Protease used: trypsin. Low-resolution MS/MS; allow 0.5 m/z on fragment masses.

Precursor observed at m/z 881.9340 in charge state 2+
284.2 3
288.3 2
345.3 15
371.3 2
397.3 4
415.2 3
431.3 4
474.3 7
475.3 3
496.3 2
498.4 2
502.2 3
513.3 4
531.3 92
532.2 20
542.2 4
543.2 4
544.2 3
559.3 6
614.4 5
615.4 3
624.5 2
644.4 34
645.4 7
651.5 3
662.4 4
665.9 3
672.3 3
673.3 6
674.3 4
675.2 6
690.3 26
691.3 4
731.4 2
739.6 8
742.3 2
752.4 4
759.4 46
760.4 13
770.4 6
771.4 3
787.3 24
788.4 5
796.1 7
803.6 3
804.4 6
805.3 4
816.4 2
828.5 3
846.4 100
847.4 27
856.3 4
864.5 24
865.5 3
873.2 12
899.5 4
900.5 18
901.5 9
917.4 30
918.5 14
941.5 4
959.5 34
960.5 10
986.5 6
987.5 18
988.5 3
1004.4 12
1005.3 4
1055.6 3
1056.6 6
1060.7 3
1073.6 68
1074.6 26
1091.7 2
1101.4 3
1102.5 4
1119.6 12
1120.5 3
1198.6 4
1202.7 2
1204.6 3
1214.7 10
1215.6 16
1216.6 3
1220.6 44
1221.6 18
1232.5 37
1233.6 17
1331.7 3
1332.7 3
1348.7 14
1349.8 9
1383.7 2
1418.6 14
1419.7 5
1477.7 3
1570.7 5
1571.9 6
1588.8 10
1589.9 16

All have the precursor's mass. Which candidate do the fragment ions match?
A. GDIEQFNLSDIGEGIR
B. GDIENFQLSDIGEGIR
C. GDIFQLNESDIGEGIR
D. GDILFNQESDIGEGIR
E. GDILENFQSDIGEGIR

Option A, GDIEQFNLSDIGEGIR. Counting the matched b and y ions gives 25 for A, 22 for B, 20 for C, 17 for D and 16 for E.

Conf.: high
Interpreted peaks: 288.3 [y2] | 345.3 [y3] | 397.3 [b4-18] | 415.2 [b4] | 474.3 [y4] | 475.3 [y4 13C] | 513.3 [y5-18] | 531.3 [y5] | 532.2 [y5 13C] | 543.2 [b5] | 644.4 [y6] | 645.4 [y6 13C] | 662.4 [a6] | 672.3 [b6-18] | 673.3 [b6-17] | 690.3 [b6] | 691.3 [b6 13C] | 742.3 [y7-17] | 759.4 [y7] | 760.4 [y7 13C] | 787.3 [b7-17] | 788.4 [b7-17 13C] | 804.4 [b7] | 805.3 [b7 13C] | 828.5 [y8-18] | 846.4 [y8] | 847.4 [y8 13C] | 873.2 [precursor-18^2+] | 899.5 [b8-18] | 900.5 [b8-17] | 901.5 [b8-17 13C] | 917.4 [b8] | 918.5 [b8 13C] | 941.5 [y9-18] | 959.5 [y9] | 960.5 [y9 13C] | 986.5 [b9-18] | 987.5 [b9-17] | 988.5 [b9-17 13C] | 1004.4 [b9] | 1005.3 [b9 13C] | 1055.6 [y10-18] | 1073.6 [y10] | 1074.6 [y10 13C] | 1101.4 [b10-18] | 1102.5 [b10-17] | 1119.6 [b10] | 1120.5 [b10 13C] | 1202.7 [y11-18] | 1214.7 [b11-18] | 1215.6 [b11-17] | 1216.6 [b11-17 13C] | 1220.6 [y11] | 1221.6 [y11 13C] | 1232.5 [b11] | 1233.6 [b11 13C] | 1331.7 [y12-17] | 1332.7 [y12-17 13C] | 1348.7 [y12] | 1349.8 [y12 13C] | 1418.6 [b13] | 1419.7 [b13 13C] | 1477.7 [y13] | 1570.7 [b15-18] | 1588.8 [b15]